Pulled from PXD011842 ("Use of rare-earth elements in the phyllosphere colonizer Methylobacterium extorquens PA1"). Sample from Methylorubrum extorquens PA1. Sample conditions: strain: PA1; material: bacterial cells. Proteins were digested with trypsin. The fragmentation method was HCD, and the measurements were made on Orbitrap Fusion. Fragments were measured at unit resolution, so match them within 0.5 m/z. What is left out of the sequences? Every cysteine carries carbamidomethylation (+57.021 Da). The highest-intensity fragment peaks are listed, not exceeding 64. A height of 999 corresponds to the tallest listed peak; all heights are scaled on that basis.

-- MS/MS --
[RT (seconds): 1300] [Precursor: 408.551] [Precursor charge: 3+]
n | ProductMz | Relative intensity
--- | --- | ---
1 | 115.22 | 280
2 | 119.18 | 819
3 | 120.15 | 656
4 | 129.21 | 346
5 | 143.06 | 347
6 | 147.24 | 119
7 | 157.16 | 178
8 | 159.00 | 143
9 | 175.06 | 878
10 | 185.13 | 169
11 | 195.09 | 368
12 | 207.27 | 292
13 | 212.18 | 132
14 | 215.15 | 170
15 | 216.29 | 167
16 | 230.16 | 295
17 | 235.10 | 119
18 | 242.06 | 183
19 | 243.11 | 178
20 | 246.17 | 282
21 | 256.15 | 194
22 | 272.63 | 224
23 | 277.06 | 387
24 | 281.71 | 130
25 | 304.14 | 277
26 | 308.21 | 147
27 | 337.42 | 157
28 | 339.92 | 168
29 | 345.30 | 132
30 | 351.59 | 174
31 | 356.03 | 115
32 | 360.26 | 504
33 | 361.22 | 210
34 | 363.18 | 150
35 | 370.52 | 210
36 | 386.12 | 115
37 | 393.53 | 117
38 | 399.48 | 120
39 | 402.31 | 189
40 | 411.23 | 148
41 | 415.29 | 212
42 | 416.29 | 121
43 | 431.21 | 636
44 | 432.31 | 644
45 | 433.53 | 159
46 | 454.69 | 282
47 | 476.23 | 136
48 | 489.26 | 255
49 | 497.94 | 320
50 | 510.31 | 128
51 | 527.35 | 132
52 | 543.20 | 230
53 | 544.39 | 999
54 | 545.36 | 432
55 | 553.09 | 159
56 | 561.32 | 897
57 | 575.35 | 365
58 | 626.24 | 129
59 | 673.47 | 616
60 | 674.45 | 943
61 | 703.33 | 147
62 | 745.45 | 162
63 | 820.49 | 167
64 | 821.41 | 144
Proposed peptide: TQSSFELAGKR [0.99]
Modifications: none
Chemical formula: C52H86N16O18
Monoisotopic mass: 1222.6306 Da
Share of listed intensity explained: 34%
Bonds covered: 7 of 10
Protein's organism: Methylorubrum extorquens
Measured neutral mass: 1222.631 Da
Identified fragments:
175.06: y1 +R
360.26: y3 +GK
431.21: y4 +A
544.39: y5 +L
272.63: y5^2
673.47: y6 +E
337.42: y6^2
820.49: y7 +F
411.23: y7^2
497.94: y9^2 +SS
230.16: b2 +TQ
157.16: y1-H2O
120.15: Imm-F
545.36: y5 isotope